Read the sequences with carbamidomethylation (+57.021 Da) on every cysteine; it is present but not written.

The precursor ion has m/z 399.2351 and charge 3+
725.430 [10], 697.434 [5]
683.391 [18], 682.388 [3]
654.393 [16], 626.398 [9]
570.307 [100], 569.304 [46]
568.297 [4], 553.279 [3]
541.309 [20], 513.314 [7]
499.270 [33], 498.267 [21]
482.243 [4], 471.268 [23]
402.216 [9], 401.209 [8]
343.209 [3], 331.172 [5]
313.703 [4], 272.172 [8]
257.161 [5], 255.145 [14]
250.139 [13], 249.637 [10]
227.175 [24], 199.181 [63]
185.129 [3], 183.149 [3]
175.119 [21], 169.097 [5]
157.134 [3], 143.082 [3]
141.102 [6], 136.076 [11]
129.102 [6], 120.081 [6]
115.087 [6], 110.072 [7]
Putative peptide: SSRPLLAAGAPR
Reliability: 0.99
Calculated monoisotopic mass: 1194.6833 Da; Matched intensity: 25%; Bond coverage: 7 of 11; Protein: Integrin alpha-L (Itgal, P24063); Protein's organism: Mus musculus; Order not fixed by the main ion series: S1-R3, P4-L5, A8-G9
Annotated peaks: 175.119 -> y1; 272.172 -> y2; 343.209 -> y3; 471.268 -> y5; 331.172 -> b3; 541.309 -> b5; 654.393 -> b6; 725.430 -> b7; 255.145 -> y2-NH3; 513.314 -> a5; 626.398 -> a6; 697.434 -> a7

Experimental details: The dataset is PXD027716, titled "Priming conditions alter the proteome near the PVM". Sample source (organism): Mus musculus. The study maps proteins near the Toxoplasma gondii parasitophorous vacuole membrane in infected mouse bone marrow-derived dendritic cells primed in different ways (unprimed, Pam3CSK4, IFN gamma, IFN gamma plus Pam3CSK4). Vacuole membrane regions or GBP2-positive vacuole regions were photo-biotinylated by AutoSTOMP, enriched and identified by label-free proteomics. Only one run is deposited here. Experimental condition: strain: T. gondii ME49 expressing GFP and luciferase; material: bone marrow-derived dendritic cells; treatment: Toxoplasma gondii infection; time: 2 h post-infection. Protease used: trypsin. Mass spectrometer: Q Exactive HF. Fragmentation method: HCD.